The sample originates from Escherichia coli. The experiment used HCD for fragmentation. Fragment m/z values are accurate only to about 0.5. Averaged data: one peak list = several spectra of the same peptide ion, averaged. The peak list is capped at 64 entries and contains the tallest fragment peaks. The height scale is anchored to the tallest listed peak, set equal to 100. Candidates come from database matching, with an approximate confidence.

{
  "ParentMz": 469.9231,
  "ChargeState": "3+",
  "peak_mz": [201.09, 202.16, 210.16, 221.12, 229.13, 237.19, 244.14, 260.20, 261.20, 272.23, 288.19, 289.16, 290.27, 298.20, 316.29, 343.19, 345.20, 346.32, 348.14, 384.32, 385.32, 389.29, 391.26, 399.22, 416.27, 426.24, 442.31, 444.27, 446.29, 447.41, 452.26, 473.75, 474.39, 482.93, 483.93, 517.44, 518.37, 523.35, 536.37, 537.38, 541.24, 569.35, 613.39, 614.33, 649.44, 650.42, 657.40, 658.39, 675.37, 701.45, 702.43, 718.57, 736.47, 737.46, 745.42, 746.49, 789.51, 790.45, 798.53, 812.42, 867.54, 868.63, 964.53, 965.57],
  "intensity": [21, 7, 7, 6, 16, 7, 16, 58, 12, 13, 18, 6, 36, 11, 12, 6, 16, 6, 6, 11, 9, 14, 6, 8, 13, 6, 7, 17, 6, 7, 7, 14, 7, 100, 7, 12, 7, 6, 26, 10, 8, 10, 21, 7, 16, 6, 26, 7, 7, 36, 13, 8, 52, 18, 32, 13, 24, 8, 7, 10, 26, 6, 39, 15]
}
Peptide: TWGVPMSL[Label:13C(6)]FVHK
Certainty: very strong
Other candidates: none found
PTMs: a heavy SILAC label on L8; Monoisotopic mass: 1406.7476 Da; Explained intensity: 45%; Backbone bonds with an ion: 6 of 11; Source protein: Isoleucine--tRNA ligase (ileS, P00956); Position in protein: 469-480; Species: Escherichia coli; Stretches of unproven order: T1-W2, L8-K12
Interpreted peaks: a2 260.20 | b2 288.19 | y7^3 290.27 | b3 345.20 | a4 416.27 | b4-18 426.24 | b4 444.27 | y8^2 482.93 | b5 541.24 | y5 649.44 | y5 13C 650.42 | y6 736.47 | y6 13C 737.46 | y7 867.54 | y7 13C 868.63 | y8 964.53 | y8 13C 965.57